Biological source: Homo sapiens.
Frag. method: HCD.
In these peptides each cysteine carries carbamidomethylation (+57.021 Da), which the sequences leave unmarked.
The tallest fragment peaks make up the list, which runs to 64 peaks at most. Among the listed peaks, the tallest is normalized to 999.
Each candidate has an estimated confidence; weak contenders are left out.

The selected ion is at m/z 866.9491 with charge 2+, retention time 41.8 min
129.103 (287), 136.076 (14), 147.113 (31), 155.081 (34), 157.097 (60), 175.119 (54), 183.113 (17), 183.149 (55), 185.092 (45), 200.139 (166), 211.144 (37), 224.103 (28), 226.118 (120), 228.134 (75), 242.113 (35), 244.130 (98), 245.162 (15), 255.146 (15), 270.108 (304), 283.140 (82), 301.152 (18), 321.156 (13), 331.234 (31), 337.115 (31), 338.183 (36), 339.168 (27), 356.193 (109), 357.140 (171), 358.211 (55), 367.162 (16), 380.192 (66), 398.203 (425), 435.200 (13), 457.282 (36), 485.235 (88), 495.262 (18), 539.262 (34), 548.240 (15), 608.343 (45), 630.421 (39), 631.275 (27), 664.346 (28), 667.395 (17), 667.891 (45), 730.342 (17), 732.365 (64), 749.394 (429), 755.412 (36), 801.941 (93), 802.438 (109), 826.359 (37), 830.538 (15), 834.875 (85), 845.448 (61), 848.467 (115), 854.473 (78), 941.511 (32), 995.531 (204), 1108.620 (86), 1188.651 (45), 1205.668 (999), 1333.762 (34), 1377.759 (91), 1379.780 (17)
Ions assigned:
mz,ion
175.119,y1
338.183,y2
539.262,y4
749.394,y6
848.467,y7
995.531,y8
1108.620,y9
1205.668,y10
1333.762,y11
801.941,y14²⁺
321.156,y2-NH3
435.200,y3-NH3
732.365,y6-NH3
1188.651,y10-NH3
155.081,internal-PG
183.149,internal-PI-CO
211.144,internal-PI
244.130,internal-DK
270.108,internal-PGD
301.152,internal-GDK
358.211,internal-PIF
398.203,internal-PGDK
457.282,internal-PIFV
608.343,internal-PGDKPI
136.076,imm. Y
802.438,y14²⁺ 13C
Ranked matches: {"[+43.0058]-SPGDKPIFVPLSNYR": "90%"}
Share of listed intensity explained: 61%
Neutral mass: 1731.884 Da
Residues whose order the peaks leave open: P2-D4, P10-L11, S12-N13